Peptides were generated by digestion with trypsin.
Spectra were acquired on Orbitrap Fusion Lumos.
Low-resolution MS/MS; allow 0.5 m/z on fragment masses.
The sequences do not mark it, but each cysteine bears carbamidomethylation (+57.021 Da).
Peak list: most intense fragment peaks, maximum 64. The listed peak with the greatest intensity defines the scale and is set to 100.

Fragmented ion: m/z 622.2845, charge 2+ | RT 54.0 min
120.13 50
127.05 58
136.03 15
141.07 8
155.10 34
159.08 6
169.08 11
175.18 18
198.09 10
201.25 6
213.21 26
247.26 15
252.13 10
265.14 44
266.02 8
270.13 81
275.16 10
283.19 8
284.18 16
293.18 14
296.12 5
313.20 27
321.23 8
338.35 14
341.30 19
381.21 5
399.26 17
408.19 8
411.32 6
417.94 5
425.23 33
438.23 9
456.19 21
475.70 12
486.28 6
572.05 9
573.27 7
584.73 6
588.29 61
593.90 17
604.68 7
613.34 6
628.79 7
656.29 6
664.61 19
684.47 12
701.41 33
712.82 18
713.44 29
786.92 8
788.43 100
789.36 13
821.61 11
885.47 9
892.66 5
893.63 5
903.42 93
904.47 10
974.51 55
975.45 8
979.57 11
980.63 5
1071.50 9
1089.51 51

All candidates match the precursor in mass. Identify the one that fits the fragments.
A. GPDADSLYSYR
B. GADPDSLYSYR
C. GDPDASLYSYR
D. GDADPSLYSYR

Answer: A

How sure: 0.99
Peak labels: a2 at 127.05, imm. Y at 136.03, b2 at 155.10, y1 at 175.18, b3-H2O at 252.13, b3 at 270.13, a4 at 313.20, y2-NH3 at 321.23, y2 at 338.35, b4 at 341.30, y3-NH3 at 408.19, y3 at 425.23, b5-H2O at 438.23, b5 at 456.19, y4 at 588.29, y10 2+ at 593.90, precursor-H2O 2+ at 613.34, b7 at 656.29, y5 at 701.41, y6 at 788.43, y6 iso1 at 789.36, y7-H2O at 885.47, y7 at 903.42, y7 iso1 at 904.47, y8 at 974.51, y8 iso1 at 975.45, y9-H2O at 1071.50, y9 at 1089.51